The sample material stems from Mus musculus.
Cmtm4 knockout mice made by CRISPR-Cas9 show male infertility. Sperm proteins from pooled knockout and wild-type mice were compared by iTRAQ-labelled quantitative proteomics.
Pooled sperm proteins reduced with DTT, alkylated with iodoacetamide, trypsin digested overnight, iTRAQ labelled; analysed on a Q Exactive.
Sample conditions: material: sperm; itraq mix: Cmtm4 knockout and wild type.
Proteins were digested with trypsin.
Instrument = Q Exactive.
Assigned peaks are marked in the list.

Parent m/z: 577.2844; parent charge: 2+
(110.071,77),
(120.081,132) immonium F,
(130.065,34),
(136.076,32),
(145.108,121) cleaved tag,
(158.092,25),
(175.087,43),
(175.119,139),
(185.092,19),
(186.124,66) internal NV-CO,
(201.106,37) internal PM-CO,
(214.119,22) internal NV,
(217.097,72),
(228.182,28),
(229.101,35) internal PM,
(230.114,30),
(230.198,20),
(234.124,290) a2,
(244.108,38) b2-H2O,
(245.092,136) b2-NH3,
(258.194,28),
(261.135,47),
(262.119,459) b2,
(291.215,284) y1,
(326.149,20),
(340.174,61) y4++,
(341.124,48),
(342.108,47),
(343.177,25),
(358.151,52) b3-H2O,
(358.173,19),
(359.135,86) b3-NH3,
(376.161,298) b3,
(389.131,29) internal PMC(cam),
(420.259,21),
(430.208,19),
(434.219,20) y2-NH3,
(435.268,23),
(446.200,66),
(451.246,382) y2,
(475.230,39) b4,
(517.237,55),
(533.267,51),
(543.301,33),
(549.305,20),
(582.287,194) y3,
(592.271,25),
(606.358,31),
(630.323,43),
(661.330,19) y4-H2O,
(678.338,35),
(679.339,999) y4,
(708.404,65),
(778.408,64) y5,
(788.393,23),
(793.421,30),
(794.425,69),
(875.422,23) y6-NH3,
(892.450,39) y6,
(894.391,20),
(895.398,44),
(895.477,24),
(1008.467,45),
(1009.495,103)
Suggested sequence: NFNVPMC(cam)K(itraq4)
Conf.: 99%
PTMs: carbamidomethylation on C7 and an iTRAQ 4-plex tag on K8; Monoisotopic mass: 1152.5542 Da; Mass error: +0.1 ppm; Bond coverage: 6 of 7; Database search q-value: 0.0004; Observed mass: 1152.554 Da; Order not shown by the fragments: N1-F2